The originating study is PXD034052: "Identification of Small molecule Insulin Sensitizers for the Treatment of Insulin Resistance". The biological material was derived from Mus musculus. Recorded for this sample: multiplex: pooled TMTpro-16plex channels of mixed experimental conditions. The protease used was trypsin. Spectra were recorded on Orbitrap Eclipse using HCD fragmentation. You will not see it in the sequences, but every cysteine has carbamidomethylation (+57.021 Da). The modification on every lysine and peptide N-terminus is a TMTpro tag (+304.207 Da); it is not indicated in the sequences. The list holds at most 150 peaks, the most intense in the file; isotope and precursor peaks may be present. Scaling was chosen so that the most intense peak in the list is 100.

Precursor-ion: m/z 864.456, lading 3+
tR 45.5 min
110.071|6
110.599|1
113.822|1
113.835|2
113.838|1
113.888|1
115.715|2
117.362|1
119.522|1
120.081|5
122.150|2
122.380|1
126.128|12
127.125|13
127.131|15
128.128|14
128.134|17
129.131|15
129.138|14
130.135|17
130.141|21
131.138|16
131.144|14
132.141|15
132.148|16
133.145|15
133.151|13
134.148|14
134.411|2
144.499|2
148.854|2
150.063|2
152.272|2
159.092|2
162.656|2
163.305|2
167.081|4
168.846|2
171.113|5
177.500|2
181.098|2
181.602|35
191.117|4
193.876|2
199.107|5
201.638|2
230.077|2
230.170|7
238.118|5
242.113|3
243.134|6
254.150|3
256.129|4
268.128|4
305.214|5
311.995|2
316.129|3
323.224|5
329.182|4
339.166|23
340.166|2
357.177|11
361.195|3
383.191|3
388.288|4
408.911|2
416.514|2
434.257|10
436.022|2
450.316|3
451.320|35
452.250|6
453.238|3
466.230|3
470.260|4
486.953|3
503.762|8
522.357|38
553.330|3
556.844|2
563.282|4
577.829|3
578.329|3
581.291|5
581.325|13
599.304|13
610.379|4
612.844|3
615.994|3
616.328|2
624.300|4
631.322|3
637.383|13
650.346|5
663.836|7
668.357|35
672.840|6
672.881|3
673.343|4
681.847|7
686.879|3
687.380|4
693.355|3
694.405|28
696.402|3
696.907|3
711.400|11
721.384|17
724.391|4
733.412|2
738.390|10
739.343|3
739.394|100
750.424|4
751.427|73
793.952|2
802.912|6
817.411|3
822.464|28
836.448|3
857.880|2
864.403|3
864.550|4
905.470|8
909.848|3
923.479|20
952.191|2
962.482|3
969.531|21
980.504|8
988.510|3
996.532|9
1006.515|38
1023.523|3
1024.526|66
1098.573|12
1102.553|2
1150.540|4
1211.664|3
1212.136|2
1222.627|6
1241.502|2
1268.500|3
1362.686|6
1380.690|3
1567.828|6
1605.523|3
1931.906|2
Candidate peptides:
1. EFSAPSTPTGTLEFAGGDAK	high
Mods: only the fixed ones; Monoisotopic mass: 2590.3412 Da; Bonds covered: 17 of 19; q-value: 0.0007; Protein: AHNAK nucleoprotein (Ahnak, E9Q616); Protein positions: 5561-5580; Species: Mus musculus; Neutral mass: 2590.346 Da; Residues the ladder does not order: P8-T9, G10-T11
Annotation:
- 739.394: b4
- 751.427: y5
- 1024.526: b7
- 1006.515: b7-H2O
- 522.357: y2
- 451.320: y1
- 668.357: b3
- 822.464: y6
- 694.405: y4
- 130.141: reporter
- 969.531: y7
- 923.479: b6
- 721.384: b4-H2O
- 130.135: reporter
- 128.134: reporter
- 131.138: reporter
- 132.148: reporter
- 127.131: reporter
- 129.131: reporter
- 133.145: reporter
- 132.141: reporter
- 128.128: reporter
- 134.148: reporter
- 129.138: reporter
- 131.144: reporter
- 127.125: reporter
- 637.383: y3
- 133.151: reporter
- 581.325: b2
- 599.304: internal PTGTLE
- 1098.573: y8
- 126.128: reporter
- 711.400: a4
- 357.177: internal APST
- 434.257: b1
- 996.532: a7
- 905.470: b6-H2O
- 1362.686: b11-H2O
- 1222.627: b9
- 1567.828: y13
- 243.134: internal LE
- 650.346: b3-H2O
- 238.118: internal SAP-H2O
- 199.107: internal TP
- 120.081: Imm-F
- 305.214: whole tag
- 171.113: internal TP-CO
- 470.260: internal PTGTL
- 256.129: internal SAP
- 1380.690: b11
- 1211.664: y9
- 836.448: b5
- 553.330: a2
- 383.191: internal PSTP
- 733.412: y5-H2O
- 181.098: internal TP-H2O
- 230.077: internal GGD